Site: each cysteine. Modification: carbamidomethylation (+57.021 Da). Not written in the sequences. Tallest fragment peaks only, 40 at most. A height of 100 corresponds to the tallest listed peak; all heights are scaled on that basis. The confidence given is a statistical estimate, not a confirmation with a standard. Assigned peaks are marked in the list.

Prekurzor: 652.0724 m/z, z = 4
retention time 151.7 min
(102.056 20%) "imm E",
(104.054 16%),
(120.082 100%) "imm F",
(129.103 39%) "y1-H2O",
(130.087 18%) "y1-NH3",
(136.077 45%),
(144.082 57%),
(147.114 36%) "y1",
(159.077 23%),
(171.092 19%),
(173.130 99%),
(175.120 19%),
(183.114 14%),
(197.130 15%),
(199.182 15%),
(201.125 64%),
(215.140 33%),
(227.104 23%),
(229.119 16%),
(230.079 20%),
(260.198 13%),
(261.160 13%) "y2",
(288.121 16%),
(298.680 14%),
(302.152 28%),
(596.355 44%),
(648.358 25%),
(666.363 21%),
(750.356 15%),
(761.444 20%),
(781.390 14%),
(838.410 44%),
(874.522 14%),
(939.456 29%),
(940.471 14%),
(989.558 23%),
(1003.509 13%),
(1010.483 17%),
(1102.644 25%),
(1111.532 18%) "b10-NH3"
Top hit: FNDEVLPELANFNVHLEESFNK 60%
Precursor neutral mass: 2604.260 Da

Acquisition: Organism of origin: Candida albicans. Sample conditions: material: isolated mitochondria; extract: FASP trypsin digest. The protein sample was treated with trypsin for digestion. Note that the data were acquired on LTQ Orbitrap Elite with HCD fragmentation.